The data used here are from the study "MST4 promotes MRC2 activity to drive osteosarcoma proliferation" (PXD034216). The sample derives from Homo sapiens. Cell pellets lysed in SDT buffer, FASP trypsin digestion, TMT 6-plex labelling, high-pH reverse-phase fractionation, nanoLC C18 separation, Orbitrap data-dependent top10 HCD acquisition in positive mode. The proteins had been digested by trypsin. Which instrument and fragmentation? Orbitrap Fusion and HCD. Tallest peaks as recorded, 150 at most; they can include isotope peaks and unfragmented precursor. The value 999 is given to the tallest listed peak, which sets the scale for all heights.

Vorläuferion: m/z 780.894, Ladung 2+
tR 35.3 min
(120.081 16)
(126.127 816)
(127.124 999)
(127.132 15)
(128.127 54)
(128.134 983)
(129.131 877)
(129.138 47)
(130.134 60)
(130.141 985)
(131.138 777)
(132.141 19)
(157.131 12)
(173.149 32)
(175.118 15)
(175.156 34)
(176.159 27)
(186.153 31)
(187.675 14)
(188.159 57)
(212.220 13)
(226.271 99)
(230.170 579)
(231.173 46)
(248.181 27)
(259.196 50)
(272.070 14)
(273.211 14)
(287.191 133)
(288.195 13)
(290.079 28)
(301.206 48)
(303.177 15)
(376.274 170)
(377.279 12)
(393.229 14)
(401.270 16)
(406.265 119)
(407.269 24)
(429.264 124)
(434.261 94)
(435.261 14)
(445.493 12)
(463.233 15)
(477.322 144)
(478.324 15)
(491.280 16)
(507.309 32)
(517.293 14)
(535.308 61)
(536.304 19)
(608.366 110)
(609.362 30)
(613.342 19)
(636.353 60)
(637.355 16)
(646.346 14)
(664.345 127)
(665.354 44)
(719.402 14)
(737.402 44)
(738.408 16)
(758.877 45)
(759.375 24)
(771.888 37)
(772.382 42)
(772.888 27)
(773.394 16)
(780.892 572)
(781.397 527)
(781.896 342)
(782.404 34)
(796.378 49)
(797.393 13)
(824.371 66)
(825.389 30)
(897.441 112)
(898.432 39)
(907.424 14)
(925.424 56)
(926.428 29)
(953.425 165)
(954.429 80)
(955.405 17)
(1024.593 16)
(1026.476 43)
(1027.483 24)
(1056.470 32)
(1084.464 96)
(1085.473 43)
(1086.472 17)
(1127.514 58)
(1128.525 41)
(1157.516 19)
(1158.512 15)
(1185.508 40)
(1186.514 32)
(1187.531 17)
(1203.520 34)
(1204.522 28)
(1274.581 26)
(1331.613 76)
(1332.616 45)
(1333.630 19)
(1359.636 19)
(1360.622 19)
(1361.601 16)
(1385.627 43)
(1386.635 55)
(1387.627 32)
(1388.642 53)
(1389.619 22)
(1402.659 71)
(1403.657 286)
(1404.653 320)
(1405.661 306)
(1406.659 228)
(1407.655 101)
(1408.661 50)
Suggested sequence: (tmt)-GFTEC(cam)EMTK(tmt)
ID confidence: 0.99
Calculated mass: 1559.7729 Da | Backbone bonds with an ion: 8 of 8 | Source protein: Anillin (ANLN, Q9NQW6) | Protein positions: 508-516 | Species: Homo sapiens | Observed mass: 1559.773 Da | Order not shown by the fragments: none
Marked peaks:
120.08  F immonium
126.13  reporter
127.12  reporter
127.13  reporter
128.13  reporter
128.13  reporter
129.13  reporter
129.14  reporter
130.13  reporter
130.14  reporter
131.14  reporter
132.14  reporter M+1
230.17  cleaved tag
231.17  cleaved tag M+1
259.20  a1
272.07  EC(cam)-18 internal
287.19  b1
288.20  b1 M+1
290.08  EC(cam) internal
376.27  y1
377.28  y1 M+1
406.27  a2
407.27  a2 M+1
434.26  b2
435.26  b2 M+1
477.32  y2
478.32  y2 M+1
507.31  a3
517.29  b3-18
535.31  b3
608.37  y3
636.35  a4
637.36  a4 M+1
646.35  b4-18
664.35  b4
665.35  b4 M+1
719.40  y4-18
737.40  y4
738.41  y4 M+1
771.89  parent-18^2+
772.38  parent-17^2+
772.89  parent-17^2+ M+1
773.39  parent-17^2+ M+2
780.89  parent^2+
781.40  parent^2+ M+1
781.90  parent^2+ M+2
782.40  parent^2+ M+3
796.38  a5
824.37  b5
897.44  y5
925.42  a6
926.43  a6 M+1
953.43  b6
954.43  b6 M+1
1026.48  y6
1027.48  y6 M+1
1056.47  a7
1084.46  b7
1085.47  b7 M+1
1086.47  b7 M+2
1127.51  y7
1128.53  y7 M+1
1157.52  a8
1158.51  a8 M+1
1185.51  b8
1186.51  b8 M+1
1274.58  y8